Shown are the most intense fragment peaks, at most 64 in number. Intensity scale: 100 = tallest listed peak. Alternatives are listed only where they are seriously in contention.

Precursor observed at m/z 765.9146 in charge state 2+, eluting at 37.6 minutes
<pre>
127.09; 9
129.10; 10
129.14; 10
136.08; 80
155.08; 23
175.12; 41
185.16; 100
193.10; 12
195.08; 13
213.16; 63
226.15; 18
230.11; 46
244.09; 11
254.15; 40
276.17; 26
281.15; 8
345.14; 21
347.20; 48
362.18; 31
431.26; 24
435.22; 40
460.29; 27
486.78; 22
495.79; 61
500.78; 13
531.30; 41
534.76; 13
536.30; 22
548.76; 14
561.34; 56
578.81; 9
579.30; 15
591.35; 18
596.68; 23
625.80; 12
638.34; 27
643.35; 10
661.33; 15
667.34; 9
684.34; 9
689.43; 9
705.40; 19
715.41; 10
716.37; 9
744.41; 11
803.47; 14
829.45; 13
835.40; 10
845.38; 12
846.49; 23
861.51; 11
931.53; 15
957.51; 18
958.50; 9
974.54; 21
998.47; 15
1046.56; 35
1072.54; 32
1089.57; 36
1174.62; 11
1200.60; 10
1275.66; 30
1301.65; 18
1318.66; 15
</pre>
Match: unassigned
Measured neutral mass: 1529.815 Da

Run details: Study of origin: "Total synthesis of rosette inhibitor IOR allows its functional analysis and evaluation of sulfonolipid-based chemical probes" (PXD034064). The enzyme used for digestion was trypsin.